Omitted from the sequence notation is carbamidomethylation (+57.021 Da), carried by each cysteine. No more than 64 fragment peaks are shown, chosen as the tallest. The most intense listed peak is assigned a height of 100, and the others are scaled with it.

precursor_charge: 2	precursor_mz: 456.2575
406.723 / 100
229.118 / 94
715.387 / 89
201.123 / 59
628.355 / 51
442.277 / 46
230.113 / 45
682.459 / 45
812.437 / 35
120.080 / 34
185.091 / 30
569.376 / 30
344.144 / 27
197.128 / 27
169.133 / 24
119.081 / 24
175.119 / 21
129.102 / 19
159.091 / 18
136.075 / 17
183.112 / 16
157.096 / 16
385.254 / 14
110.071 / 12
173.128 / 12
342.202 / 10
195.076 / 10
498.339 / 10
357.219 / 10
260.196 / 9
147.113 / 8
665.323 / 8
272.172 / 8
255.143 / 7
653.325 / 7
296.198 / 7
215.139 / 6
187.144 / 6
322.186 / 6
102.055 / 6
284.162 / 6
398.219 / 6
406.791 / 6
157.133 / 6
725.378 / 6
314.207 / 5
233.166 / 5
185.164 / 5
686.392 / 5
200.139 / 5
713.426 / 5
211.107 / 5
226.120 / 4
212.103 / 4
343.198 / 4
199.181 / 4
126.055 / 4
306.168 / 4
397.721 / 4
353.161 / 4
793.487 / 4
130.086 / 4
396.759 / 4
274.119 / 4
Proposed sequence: VPSWGPLR
Estimated confidence: 0.98
PTMs: none
Chemical formula: C43H66N12O10
Monoisotopic mass: 910.5025 Da
Precursor error: -2.2 ppm
Share of listed intensity explained: 39%
Cleavages seen: 6 of 7
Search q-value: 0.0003
Measured neutral mass: 910.500 Da
Matched peaks: immonium W at 159.091 | a2 at 169.133 | y1 at 175.119 | b2 at 197.128 | b3 at 284.162 | y5-NH3++ at 306.168 | y3 at 385.254 | y7-H2O++ at 397.721 | y7++ at 406.723 | y4 at 442.277 | y5 at 628.355 | y6 at 715.387 | y7 at 812.437
Looks chimeric with: TQLALLPR (2+), giving b2 at 230.113 | y2 at 272.172 | b3 at 343.198 | y4 at 498.339 | y5 at 569.376 | y6 at 682.459

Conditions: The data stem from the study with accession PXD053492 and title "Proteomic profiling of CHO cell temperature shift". The sample is from Cricetulus griseus. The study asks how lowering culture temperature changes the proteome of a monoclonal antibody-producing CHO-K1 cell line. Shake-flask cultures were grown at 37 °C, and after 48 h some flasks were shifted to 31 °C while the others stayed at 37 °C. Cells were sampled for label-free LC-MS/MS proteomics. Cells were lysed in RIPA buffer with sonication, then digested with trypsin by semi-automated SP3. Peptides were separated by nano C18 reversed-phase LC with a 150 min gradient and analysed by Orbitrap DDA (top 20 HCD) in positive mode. The peptides come from proteins digested with trypsin. Instrument: Orbitrap Eclipse, HCD.